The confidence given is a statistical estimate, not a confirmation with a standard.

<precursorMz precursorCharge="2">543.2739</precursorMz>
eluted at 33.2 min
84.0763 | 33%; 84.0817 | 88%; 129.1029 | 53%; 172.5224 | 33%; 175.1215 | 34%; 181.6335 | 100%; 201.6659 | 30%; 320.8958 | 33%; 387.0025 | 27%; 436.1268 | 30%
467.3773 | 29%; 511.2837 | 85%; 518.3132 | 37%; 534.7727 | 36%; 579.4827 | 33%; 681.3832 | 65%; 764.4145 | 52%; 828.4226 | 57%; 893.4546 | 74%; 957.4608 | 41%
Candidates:
- KEM[Oxidation]YFPVR: 0.99
Molecular formula: C50H76N12O13S | Precursor error: -4.0 ppm | Matched intensity: 46% | Measured neutral mass: 1084.533 Da
Annotated peaks: imm K-NH3 84.0817, y1 175.1215, precursor-CH4SO++ 511.2837, y4 518.3132, precursor-NH3++ 534.7727, y5 681.3832, y6 828.4226, y7 957.4608

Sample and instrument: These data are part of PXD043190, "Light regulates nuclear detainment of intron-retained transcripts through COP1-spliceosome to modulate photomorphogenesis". Derived from Arabidopsis thaliana. The sample: genotype: DCS2 overexpression (YFP tag); treatment: immunoprecipitation bait DCS2 (YFP tag). The proteins were cleaved with trypsin. Measured on Orbitrap Fusion (HCD).